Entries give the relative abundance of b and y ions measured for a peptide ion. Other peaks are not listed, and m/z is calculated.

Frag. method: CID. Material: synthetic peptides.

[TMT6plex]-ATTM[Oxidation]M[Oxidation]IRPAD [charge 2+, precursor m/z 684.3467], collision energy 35
617.828/1.00 = b9^2+
533.783/0.91 = b7^2+
302.135/0.24 = y3
1067.486/0.20 = y9
571.320/0.19 = y5
301.207/0.17 = b1
797.373/0.16 = b5
910.458/0.16 = b6
458.236/0.14 = y4
402.255/0.10 = b2
650.338/0.10 = b4
503.303/0.09 = b3
966.438/0.07 = y8
718.355/0.06 = y6
1066.559/0.06 = b7
865.391/0.04 = y7

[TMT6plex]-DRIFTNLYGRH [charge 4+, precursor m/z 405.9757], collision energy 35
545.316/1.00 = b7^2+
489.275/0.67 = b10^3+
488.774/0.63 = b6^2+
369.199/0.47 = y3
532.263/0.30 = y4
266.635/0.09 = y4^2+
431.753/0.06 = b5^2+
156.077/0.03 = y1
323.177/0.03 = y5^2+
381.229/0.03 = b4^2+
501.298/0.02 = b2
345.197/0.01 = b1
426.235/0.01 = y10^3+

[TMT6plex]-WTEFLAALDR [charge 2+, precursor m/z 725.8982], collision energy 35
1276.677/1.00 = b9
1035.547/0.81 = y9
646.340/0.73 = b3
906.492/0.60 = b5
793.408/0.54 = b4
805.457/0.54 = y7
977.529/0.53 = b6
1048.567/0.52 = b7
416.250/0.35 = b1
934.499/0.32 = y8
658.388/0.29 = y6
545.304/0.26 = y5
517.297/0.18 = b2
1161.651/0.17 = b8
474.267/0.15 = y4
273.156/0.10 = y5^2+
518.277/0.07 = y9^2+
290.146/0.04 = y2
403.230/0.04 = y3
329.698/0.01 = y6^2+

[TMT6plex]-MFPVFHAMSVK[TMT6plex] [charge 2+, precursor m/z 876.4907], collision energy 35
1244.702/1.00 = y9
508.279/0.86 = b2
376.276/0.82 = y1
851.469/0.67 = b5
901.513/0.67 = y6
764.454/0.59 = y5
361.211/0.57 = b1
693.417/0.53 = y4
696.389/0.46 = y10^2+
988.528/0.42 = b6
562.376/0.38 = y3
704.400/0.37 = b4
1048.581/0.35 = y7
1059.565/0.23 = b7
1190.605/0.23 = b8
475.344/0.19 = y2
530.286/0.16 = b7^2+
1391.771/0.15 = y10
1147.650/0.13 = y8
595.806/0.11 = b8^2+
622.855/0.11 = y9^2+
1376.706/0.08 = b10
524.794/0.05 = y7^2+
1277.637/0.05 = b9
494.767/0.04 = b6^2+
605.332/0.04 = b3
574.328/0.03 = y8^2+
639.322/0.03 = b9^2+
688.856/0.03 = b10^2+
451.260/0.02 = y6^2+

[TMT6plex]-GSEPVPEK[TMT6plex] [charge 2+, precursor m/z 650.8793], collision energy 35
602.371/1.00 = y3
798.492/0.91 = y5
503.266/0.85 = b3
699.387/0.51 = b5
376.276/0.36 = y1
925.483/0.27 = b7
374.224/0.12 = b2
600.319/0.12 = b4
287.192/0.06 = b1
701.440/0.06 = y4
1014.567/0.06 = y7
927.535/0.05 = y6
505.318/0.04 = y2
796.440/0.02 = b6
464.271/0.01 = y6^2+

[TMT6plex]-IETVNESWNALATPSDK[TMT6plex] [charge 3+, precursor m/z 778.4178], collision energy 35
675.387/1.00 = y4
831.420/0.23 = y13^2+
847.472/0.23 = y6
376.276/0.21 = y1
915.498/0.15 = b6
672.413/0.11 = b4
472.297/0.09 = b2
578.335/0.09 = y3
1002.531/0.06 = b7
388.721/0.04 = y5^2+
491.303/0.04 = y2
573.345/0.04 = b3
786.456/0.04 = b5
960.556/0.04 = y7
1188.610/0.04 = b8
1373.690/0.04 = b10
338.197/0.02 = y4^2+
480.782/0.02 = y7^2+
1486.774/0.02 = b11

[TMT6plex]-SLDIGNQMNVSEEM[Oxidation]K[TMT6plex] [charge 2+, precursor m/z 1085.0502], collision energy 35
545.313/1.00 = b3
1624.787/0.57 = y12
1301.672/0.41 = b10
957.520/0.32 = b7
658.397/0.30 = b4
1511.703/0.30 = y11
868.428/0.27 = y5
1646.789/0.24 = b13
1202.604/0.19 = b9
829.462/0.16 = b6
1212.580/0.16 = y8
652.354/0.14 = y3
1517.747/0.14 = b12
715.419/0.11 = b5
1388.704/0.11 = b11
1739.814/0.11 = y13
376.276/0.08 = y1
430.286/0.08 = b2
967.497/0.08 = y6
1340.639/0.08 = y9
523.311/0.05 = y2
781.396/0.05 = y4
1454.682/0.05 = y10
1793.825/0.05 = b14
1088.561/0.03 = b8

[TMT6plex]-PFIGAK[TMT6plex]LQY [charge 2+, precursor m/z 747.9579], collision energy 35
657.421/1.00 = b8^2+
908.540/0.40 = y6
593.392/0.39 = b7^2+
536.850/0.33 = b6^2+
587.375/0.26 = b3
474.291/0.21 = b2
644.397/0.13 = b4
1021.624/0.12 = y7
715.434/0.09 = b5
780.482/0.07 = y4
851.519/0.06 = y5
1168.693/0.04 = y8
584.850/0.03 = y8^2+
1072.692/0.02 = b6
1185.776/0.02 = b7
454.774/0.01 = y6^2+

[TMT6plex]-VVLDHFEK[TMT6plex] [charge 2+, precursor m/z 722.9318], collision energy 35
656.418/1.00 = b4
789.446/0.95 = y4
1116.625/0.24 = y7
904.473/0.20 = y5
1017.557/0.19 = y6
376.276/0.18 = y1
329.239/0.17 = b1
428.307/0.17 = b2
652.387/0.17 = y3
505.318/0.15 = y2
541.391/0.13 = b3
1069.588/0.13 = b7
793.477/0.12 = b5
940.545/0.08 = b6
558.816/0.07 = y7^2+